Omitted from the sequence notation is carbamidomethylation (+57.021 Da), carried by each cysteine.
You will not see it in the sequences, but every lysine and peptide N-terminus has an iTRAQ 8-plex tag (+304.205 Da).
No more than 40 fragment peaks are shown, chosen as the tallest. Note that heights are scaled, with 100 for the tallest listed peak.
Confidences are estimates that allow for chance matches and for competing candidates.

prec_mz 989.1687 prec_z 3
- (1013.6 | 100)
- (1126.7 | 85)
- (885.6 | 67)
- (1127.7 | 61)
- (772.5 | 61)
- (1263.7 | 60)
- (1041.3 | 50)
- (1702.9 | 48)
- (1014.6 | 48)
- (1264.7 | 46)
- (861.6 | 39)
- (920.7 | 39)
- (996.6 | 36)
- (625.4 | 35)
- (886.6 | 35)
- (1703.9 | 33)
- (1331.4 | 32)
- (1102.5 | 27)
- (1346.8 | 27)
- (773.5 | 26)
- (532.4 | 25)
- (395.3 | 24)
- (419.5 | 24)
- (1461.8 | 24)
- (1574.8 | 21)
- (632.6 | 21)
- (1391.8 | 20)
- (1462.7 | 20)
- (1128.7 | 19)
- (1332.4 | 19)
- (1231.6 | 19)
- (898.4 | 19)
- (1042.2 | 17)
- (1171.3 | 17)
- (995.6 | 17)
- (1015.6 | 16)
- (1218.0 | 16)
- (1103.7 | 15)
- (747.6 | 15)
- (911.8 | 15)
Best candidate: NLSQNIQEDDLQHLQLFTEYGR
Confidence: very strong, 99%
Modified residues: only the fixed ones
Error: -1.4 ppm
Intensity explained: 88%
Neutral mass: 2964.484 Da
Order not shown by the fragments: S3-Q4, Q7-E8, T18-E19, Y20-R22
Marked peaks:
- (1013.6 | 100) [y8]
- (1126.7 | 85) [y9]
- (885.6 | 67) [y7]
- (1127.7 | 61) [y9 iso1]
- (772.5 | 61) [y6]
- (1263.7 | 60) [y10]
- (1041.3 | 50) [b15++]
- (1702.9 | 48) [b12]
- (1014.6 | 48) [y8 iso1]
- (1264.7 | 46) [y10 iso1]
- (861.6 | 39) [b5]
- (920.7 | 39) [b13++]
- (996.6 | 36) [y16++]
- (625.4 | 35) [y5]
- (886.6 | 35) [y7 iso1]
- (1703.9 | 33) [b12 iso1]
- (1331.4 | 32) [unknown]
- (1102.5 | 27) [unknown]
- (1346.8 | 27) [b9]
- (773.5 | 26) [y6 iso1]
- (532.4 | 25) [b2]
- (395.3 | 24) [y3]
- (419.5 | 24) [b1]
- (1461.8 | 24) [b10]
- (1574.8 | 21) [b11]
- (632.6 | 21) [y10++]
- (1391.8 | 20) [y11]
- (1462.7 | 20) [b10 iso1]
- (1128.7 | 19) [unknown]
- (1332.4 | 19) [unknown]
- (1231.6 | 19) [b8]
- (898.4 | 19) [unknown]
- (1042.2 | 17) [unknown]
- (1171.3 | 17) [b17++]
- (995.6 | 17) [y8-H2O]
- (1015.6 | 16) [unknown]
- (1218.0 | 16) [y20++]
- (1103.7 | 15) [unknown]
- (747.6 | 15) [b4]
- (911.8 | 15) [b13-H2O++]

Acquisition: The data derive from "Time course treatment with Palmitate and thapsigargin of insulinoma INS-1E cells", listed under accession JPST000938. The sample derives from Rattus rattus. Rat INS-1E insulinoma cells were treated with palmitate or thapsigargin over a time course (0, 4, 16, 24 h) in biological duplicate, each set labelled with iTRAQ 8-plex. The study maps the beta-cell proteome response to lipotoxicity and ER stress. Recorded for this sample: material: INS-1E insulinoma cells; strain: INS-1E. The digestion used trypsin. Peptides were fragmented with CID and the spectra were recorded on LTQ Orbitrap Velos. Fragments were measured at unit resolution, so match them within 0.5 m/z.